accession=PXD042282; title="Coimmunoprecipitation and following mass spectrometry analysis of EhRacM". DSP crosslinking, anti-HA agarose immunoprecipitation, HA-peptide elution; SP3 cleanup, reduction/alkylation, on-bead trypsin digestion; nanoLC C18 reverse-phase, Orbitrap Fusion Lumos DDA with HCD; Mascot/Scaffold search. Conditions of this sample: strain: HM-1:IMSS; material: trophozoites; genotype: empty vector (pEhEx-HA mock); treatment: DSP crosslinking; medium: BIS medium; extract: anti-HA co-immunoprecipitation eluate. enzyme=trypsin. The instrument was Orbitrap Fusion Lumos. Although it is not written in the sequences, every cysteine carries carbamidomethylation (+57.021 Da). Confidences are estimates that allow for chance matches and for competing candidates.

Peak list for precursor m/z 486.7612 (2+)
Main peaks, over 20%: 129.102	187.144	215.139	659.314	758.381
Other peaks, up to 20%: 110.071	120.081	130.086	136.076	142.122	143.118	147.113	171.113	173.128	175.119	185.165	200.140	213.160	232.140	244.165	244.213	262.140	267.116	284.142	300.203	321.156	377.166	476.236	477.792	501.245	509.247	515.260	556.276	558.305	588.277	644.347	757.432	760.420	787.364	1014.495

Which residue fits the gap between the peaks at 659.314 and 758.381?
The interval measures 99.067 and matches valine (V), residue mass 99.068.

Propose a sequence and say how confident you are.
{"TIVASYYR": 0.99}

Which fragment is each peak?
175.119 [y1], 501.245 [y3], 588.277 [y4], 659.314 [y5], 758.381 [y6], 215.139 [b2], 321.156 [y2-NH3], 187.144 [a2], 143.118 [internal-VA-CO], 171.113 [internal-VA], 185.165 [internal-IV-CO], 213.160 [internal-IV], 136.076 [immonium Y]

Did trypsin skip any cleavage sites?
None.

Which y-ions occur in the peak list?
y1, y3, y4, y5 and y6.